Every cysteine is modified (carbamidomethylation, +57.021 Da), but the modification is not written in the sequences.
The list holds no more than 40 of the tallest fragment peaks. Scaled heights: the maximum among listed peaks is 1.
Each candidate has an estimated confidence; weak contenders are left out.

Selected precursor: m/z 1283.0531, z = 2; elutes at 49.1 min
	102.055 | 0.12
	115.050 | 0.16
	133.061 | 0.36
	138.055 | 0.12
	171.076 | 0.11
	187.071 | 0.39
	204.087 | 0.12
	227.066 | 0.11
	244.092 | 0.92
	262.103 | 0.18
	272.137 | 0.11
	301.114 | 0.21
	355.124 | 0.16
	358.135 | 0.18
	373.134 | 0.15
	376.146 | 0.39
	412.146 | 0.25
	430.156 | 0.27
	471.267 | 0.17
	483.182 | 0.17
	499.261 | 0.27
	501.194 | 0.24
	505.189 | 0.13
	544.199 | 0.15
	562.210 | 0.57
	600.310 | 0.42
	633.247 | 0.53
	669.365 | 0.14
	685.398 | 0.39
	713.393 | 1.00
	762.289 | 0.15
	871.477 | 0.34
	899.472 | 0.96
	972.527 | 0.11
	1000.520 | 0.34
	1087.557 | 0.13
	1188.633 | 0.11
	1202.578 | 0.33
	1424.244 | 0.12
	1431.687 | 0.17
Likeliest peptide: RDNLTLWTSDTQGDEAEAGEGGEN
Match probability: 99%
Not ruled out: -
Molecular formula: C103H157N31O46 | Calculated monoisotopic mass: 2564.0899 Da | Mass error: +0.7 ppm | Intensity explained: 85% | Protein: 14-3-3 protein zeta/delta (Ywhaz, P63101) | Location: 222-245 | Cleavage: one end was not made by the enzyme
Matched peaks:
102.055,E immonium
115.050,y1-H2O
133.061,y1
187.071,internal GE
244.092,y2-H2O
262.103,y2
272.137,b2
301.114,y3-H2O
358.135,y4-H2O
373.134,internal GDEA
376.146,y4
430.156,internal QGDE
471.267,a4
499.261,b4
505.189,y5
544.199,y6-H2O
562.210,y6
600.310,b5
633.247,y7
685.398,a6
713.393,b6
762.289,y8
871.477,a7
899.472,b7
972.527,a8
1000.520,b8
1087.557,b9
1202.578,b10
1431.687,b12

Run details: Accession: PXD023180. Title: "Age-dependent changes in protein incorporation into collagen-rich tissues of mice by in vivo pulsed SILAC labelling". The origin of the sample is Mus musculus. Experimental condition: treatment: pulsed SILAC heavy lysine diet. The proteins underwent trypsin digestion. The data were collected using HCD fragmentation.